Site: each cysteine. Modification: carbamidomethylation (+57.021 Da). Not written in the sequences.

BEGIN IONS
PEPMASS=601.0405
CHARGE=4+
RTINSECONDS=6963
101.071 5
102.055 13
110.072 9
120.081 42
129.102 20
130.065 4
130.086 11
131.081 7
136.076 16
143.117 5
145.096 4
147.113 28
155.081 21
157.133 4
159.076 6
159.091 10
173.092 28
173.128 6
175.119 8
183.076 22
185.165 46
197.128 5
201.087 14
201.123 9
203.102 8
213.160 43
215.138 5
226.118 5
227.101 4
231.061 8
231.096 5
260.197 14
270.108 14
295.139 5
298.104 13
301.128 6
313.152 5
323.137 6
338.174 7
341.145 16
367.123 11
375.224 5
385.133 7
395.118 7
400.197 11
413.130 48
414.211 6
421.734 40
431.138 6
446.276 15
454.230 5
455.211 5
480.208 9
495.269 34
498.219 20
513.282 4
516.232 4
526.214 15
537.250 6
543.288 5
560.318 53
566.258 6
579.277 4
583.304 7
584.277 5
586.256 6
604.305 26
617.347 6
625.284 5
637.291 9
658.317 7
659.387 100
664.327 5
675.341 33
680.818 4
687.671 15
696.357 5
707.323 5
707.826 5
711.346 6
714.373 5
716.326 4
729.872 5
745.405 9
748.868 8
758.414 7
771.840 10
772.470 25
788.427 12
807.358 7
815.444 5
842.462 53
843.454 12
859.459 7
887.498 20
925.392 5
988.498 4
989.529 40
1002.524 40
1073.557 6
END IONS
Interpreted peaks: y1 +K = 147.113, y5 = 604.305, y6 +A = 675.341, y6^2+ = 338.174, y7 +L = 788.427, y8 +A = 859.459, y9 +E = 988.498, y13^2+ = 748.868, y18^3+ = 687.671, y19^3+ +A = 711.346, b2 +[Gln->pyro-Glu]-QA = 183.076, b3 +S = 270.108, b4 +A = 341.145, b11^2+ = 586.256, b13^2+ +LE = 707.323, b14^2+ +E = 771.840, b15^2+ +A = 807.358, y1-H2O = 129.102, y1-NH3 = 130.086, y6-NH3 = 658.317, b4-H2O = 323.137, a2 = 155.081, a4 = 313.152, int(AGER) = 414.211, Imm-Q = 101.071, Imm-E = 102.055, Imm-H = 110.072, b13^2+ M+1 = 707.826
Suggested sequence: [Gln->pyro-Glu]-QASAAENHIHELEEALAGERDK [99%]
Theoretical neutral mass: 2400.1306 Da; Mass error: +1.0 ppm; Bond coverage: 11 of 21; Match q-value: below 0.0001; Source protein: Lamin-B2 (Lmnb2, P21619); Organism: Mus musculus; Neutral mass: 2400.133 Da
Likely co-fragmented peptide: EADDIVNWLK (2+, m/z 601.81): b2 = 201.087, y2 = 260.197, b4 = 431.138, y3 = 446.276, y4 = 560.318, y5 = 659.387, y6 = 772.470, y7 = 887.498, y8 = 1002.524, y9 = 1073.557

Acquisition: Species sampled: Mus musculus. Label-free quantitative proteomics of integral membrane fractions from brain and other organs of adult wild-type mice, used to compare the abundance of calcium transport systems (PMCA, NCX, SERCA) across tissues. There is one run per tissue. The sample: genotype: wild type; material: lung; extract: integral membrane fraction (carbonate-extracted); time: adult. Enzymatic digestion was performed using trypsin.